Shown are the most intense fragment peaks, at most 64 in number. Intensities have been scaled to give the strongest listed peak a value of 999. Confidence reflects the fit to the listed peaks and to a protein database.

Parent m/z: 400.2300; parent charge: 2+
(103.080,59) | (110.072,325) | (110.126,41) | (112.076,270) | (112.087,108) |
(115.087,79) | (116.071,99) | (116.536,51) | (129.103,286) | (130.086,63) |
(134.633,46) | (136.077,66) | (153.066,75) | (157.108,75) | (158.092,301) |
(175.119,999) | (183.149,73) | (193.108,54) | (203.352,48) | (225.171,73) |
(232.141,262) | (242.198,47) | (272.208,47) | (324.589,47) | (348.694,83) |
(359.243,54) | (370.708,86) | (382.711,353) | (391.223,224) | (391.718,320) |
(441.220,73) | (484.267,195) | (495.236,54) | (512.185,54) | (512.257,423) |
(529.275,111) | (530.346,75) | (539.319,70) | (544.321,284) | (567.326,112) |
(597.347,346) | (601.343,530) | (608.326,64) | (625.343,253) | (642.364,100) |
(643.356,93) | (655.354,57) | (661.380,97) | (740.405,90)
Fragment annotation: 175.12 = y1 +R, 359.24 = y3 +AL, 544.32 = y5 +GQ, 601.34 = y6 +G, 441.22 = b4, 512.26 = b5 +A, 625.34 = b6 +L, 157.11 = y1-H2O, 158.09 = y1-NH3, 495.24 = b5-NH3, 484.27 = a5, 597.35 = a6, 391.22 = p-H2O^2, 391.72 = p-NH3^2, 112.09 = imm(R-NH3)
Top candidate: [Acetyl]-RGGQALR
Est. probability: 80%
Runners-up: something unlisted 20%
Measured neutral mass: 798.445 Da

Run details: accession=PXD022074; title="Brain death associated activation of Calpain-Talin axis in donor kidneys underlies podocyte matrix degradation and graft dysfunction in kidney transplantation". Sample source (organism): Homo sapiens. Digestion was done with trypsin. What were the spectra measured on? Q Exactive HF.